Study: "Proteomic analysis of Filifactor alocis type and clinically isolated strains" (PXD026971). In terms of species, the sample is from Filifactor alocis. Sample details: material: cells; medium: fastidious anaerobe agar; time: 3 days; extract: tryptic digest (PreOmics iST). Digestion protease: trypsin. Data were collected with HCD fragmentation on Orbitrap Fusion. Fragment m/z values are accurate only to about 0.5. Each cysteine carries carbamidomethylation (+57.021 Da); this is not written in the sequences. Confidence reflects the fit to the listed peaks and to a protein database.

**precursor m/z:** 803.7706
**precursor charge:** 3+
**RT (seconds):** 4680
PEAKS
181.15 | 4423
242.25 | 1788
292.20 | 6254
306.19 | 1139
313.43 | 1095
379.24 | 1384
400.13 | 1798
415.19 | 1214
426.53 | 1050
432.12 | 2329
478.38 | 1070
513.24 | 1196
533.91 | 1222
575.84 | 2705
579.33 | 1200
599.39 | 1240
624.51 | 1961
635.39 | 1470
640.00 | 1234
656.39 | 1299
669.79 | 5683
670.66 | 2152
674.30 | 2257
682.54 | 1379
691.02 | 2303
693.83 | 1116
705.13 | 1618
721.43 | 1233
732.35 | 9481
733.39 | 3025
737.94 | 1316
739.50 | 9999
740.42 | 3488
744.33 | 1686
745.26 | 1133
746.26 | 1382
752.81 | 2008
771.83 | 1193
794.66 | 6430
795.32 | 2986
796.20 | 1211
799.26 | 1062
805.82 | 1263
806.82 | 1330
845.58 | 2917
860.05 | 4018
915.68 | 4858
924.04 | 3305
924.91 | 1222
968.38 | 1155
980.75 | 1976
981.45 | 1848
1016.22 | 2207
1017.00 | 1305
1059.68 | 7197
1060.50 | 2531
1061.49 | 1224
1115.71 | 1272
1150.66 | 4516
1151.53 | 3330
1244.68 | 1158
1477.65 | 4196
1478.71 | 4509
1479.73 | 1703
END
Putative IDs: {"YQSAIQIQPTEPAHIPLIYAR": 0.99}
PTMs: none | Formula: C111H173N29O31 | Calculated mass: 2408.2852 Da | Precursor mass error: +2.0 ppm | Matched intensity: 53% | Cleavages seen: 11 of 20 | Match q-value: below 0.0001 | Protein match: Pyrimidine-nucleoside phosphorylase (pyn, D6GQN5) | Location: 413-433 | Species: Filifactor alocis | Precursor neutral mass: 2408.290 Da
Interpreted peaks:
  292.20 b(2)
  379.24 b(3)
  432.12 b(4)-H2O
  575.84 y(10)++
  635.39 y(5)
  669.79 b(12)-H2O++
  674.30 b(6)-NH3
  691.02 y(12)++
  732.35 y(6)
  733.39 y(6) isotope
  739.50 y(13)++
  845.58 y(7)
  860.05 y(15)++
  924.04 y(16)++
  980.75 y(17)++
  1016.22 y(18)++
  1059.68 y(19)++
  1150.66 y(10)
  1151.53 y(10) isotope
  1477.65 y(13)
  1478.71 y(13) isotope